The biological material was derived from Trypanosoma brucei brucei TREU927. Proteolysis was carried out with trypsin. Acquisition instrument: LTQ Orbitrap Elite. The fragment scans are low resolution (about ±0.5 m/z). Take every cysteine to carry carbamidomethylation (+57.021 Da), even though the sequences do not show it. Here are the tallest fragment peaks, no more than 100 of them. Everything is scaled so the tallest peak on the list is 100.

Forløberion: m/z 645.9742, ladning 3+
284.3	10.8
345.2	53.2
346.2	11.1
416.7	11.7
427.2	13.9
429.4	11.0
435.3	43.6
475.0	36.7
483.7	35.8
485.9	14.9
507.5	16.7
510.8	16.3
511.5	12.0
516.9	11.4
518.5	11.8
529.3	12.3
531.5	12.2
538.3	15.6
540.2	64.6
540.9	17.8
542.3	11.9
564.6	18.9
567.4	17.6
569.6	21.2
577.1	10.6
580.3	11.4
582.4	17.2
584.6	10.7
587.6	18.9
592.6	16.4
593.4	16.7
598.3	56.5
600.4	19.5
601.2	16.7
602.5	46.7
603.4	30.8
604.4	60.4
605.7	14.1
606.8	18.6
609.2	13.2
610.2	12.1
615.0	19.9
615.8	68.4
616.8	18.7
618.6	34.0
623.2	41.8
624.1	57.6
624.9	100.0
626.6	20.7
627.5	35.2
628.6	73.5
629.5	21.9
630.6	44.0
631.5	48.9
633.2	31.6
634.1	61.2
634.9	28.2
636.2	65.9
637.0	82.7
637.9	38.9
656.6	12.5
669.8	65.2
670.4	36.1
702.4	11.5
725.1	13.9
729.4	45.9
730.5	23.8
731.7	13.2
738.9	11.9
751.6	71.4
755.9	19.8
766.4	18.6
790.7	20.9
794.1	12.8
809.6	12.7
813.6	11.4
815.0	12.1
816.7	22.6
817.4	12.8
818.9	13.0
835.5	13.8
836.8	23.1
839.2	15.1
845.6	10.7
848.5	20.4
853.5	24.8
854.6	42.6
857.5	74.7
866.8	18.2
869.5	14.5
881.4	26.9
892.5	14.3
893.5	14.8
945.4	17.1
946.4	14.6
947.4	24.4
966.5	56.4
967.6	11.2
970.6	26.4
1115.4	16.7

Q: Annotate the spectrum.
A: 435.3 is y3, 598.3 is y4, 729.4 is y5, 857.5 is y6, 970.6 is y7, 485.9 is y7++, 542.3 is y8++, 766.4 is b6, 853.5 is b7, 427.2 is b7++, 966.5 is b8, 483.7 is b8++, 540.2 is b9++, 604.4 is b10++, 669.8 is b11++, 751.6 is b12++, 580.3 is y4-H2O, 529.3 is b4-NH3, 881.4 is b14++ or y14-H2O++, 730.5 is y5 iso1, 967.6 is b8 iso1

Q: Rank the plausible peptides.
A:
#1 RYEPYGSLLQMYMER	99%

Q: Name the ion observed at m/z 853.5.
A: The signal at m/z 853.5 corresponds to b7, namely the first 7 residues (RYEPYGS), charge 1+.

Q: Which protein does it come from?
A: Uncharacterized protein (Tb07.27E10.570, Q57ZG1), residues 95 to 109.